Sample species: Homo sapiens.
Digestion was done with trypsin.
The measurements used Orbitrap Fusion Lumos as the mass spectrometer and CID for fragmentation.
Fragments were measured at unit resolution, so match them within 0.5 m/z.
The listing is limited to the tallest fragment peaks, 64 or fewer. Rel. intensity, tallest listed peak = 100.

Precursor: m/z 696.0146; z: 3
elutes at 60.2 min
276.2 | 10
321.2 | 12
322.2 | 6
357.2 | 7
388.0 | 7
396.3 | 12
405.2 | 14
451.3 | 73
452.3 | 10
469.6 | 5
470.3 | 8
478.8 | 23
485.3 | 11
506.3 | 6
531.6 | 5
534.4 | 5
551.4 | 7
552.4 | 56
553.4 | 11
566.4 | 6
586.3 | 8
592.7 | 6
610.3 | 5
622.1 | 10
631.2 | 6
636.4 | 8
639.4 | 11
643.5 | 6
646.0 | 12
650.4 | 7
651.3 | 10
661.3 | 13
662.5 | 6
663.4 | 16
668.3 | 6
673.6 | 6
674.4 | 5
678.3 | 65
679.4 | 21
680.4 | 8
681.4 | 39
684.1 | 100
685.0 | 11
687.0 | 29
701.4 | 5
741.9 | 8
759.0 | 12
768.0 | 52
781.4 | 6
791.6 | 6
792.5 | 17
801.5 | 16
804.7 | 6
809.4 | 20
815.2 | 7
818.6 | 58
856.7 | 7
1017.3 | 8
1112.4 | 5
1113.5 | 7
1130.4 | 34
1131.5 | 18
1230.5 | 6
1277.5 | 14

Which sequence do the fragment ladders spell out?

Given a precursor m/z of 696.0146 and a charge of 3+, the neutral mass equals 2085.022 Da.

y series from the C-terminal end, starting value H2O + H+ (19.018):
y1 451.3: +432.3 = K(+304.21)
y2 552.4: +101.1 = T
y3 681.4: +129.0 = E
y4 809.4: +128.0 = Q
Step from the last y ion to MH+: 1276.6 = an open gap

b series, N-terminal end first, starting from the mass of a proton (1.007):
b? 357.2: +356.2 = an open gap
b? 485.3: +128.1 = Q
b? 586.3: +101.0 = T
b? 701.4: +115.1 = D
b? 815.2: +113.8 = N
b? 1017.3: +202.1 = possibly A + M, or D + S, or T + T (order not shown)
b? 1130.4: +113.1 = L/I
b? 1277.5: +147.1 = F

So far the sequence reads <356.2>QTDN<202.1>LFQETK(+304.21), with masses in place of the unread parts. Each L may be isoleucine.

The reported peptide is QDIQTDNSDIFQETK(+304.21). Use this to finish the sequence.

QDI weighs 356.170, for the gap of 356.2.
SD weighs 202.059, for the gap of 202.1.
Total: 2085.019 Da calculated, 2085.022 Da from the precursor.

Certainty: 99%
Matched peaks: y1 at 451.3, b14++ at 818.6, y2 at 552.4, b13++ at 768.0, y3 at 681.4, b10 at 1130.4, y5++ at 478.8, y4 at 809.4, b10 13C at 1131.5, y11-H2O++ or y4-NH3 at 792.5, y11++ at 801.5, y3-H2O at 663.4, b11 at 1277.5, y4++ at 405.2, b13-H2O++ at 759.0, b4 at 485.3, y2 13C at 553.4, b11++ at 639.4, y1 13C at 452.3, y8++ at 636.4, b5 at 586.3, b9 at 1017.3, y10-H2O++ at 741.9, b3 at 357.2, b10-NH3 at 1113.5, b7 at 815.2, b10-H2O at 1112.4, y2-H2O at 534.4, b6 at 701.4